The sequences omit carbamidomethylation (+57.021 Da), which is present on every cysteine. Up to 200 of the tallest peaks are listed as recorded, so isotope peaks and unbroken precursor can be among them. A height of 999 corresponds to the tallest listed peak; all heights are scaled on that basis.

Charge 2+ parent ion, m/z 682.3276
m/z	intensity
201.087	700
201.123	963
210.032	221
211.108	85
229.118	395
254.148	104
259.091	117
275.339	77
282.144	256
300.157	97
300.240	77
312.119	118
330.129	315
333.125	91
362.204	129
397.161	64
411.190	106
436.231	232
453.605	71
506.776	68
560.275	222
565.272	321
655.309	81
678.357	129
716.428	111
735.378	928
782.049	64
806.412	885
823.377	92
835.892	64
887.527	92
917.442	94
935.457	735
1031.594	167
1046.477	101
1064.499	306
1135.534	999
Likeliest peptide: EVAEEAGIENFR - very high, 99%
Theoretical neutral mass: 1362.6416 Da | Mass error: -0.7 ppm | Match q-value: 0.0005 | Source protein: Ferrochelatase (hemH, B1XL79) | Measured neutral mass: 1362.641 Da
Peak labels: 1135.534 [y10], 201.123 [a2], 735.378 [y6], 806.412 [y7], 935.457 [y8], 201.087 [internal-AE], 229.118 [b2], 565.272 [y4], 330.129 [internal-AEE], 1064.499 [y9], 282.144 [b3-H2O], 436.231 [y3], 678.357 [y5], 312.119 [internal-AEE-H2O], 259.091 [internal-EE], 411.190 [b4-H2O], 300.157 [b3], 917.442 [y8-H2O], 211.108 [b2-H2O]

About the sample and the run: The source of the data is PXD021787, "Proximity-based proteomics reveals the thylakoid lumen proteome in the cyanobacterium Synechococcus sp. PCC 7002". The study covers Synechococcus sp. and Picosynechococcus sp. PCC 7002. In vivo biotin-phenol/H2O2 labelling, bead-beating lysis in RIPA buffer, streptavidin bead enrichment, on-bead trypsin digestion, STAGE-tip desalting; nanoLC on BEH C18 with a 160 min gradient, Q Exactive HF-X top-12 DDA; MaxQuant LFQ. Sample conditions: strain: PCC 7002; material: cells; medium: A+ medium, 37 °C, continuous light; treatment: biotin-phenol 2.5 mM 30 min then H2O2 10 mM 1 min (APEX2 labelling); extract: streptavidin enrichment of biotinylated proteins, on-bead trypsin digest. Digestion was done with trypsin. Tandem mass spectra were obtained on Q Exactive HF-X. Multiply charged fragments may be listed at their singly charged m/z, since the data were charge-deconvoluted.